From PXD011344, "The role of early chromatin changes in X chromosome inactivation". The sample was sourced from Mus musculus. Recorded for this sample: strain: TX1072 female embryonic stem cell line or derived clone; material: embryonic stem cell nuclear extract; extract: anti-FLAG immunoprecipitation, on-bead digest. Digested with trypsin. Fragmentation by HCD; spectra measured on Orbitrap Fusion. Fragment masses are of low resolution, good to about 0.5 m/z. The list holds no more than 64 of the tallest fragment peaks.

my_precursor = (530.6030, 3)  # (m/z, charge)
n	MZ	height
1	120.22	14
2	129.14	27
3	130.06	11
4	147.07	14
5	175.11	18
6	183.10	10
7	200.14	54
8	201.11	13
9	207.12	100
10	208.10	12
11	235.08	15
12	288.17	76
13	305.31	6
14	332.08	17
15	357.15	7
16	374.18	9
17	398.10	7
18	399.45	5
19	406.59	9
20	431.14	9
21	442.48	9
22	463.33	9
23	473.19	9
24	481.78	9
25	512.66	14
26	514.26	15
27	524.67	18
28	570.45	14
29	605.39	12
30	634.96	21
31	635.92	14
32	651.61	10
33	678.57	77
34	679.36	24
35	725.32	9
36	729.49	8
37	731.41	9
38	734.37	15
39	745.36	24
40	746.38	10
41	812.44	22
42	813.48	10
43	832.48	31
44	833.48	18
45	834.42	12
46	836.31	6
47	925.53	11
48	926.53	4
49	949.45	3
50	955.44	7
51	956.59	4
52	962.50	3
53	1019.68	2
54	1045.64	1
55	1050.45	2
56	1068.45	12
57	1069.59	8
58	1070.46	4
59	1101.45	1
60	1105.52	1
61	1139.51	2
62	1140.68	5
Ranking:
* SFSEDVISHKGDLR - 99%
Modifications: none
Formula: C68H108N20O24
Error: +1.7 ppm
Explained intensity: 49%
Backbone bonds with an ion: 9 of 13
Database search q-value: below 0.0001
Neutral mass: 1588.787 Da
Peak labels: a2 207.12, y12++ 678.57, y2 288.17, y7 812.44, y11++ 634.96, precursor-H2O+++ 524.67, y1 175.11, b2 235.08, y9++ 512.66, y10++ 570.45, imm. F 120.22, y8 925.53, b12++ 651.61, y7 iso1 813.48, y7++ 406.59, y8++ 463.33, y6 725.32, y8 iso1 926.53, y10 1139.51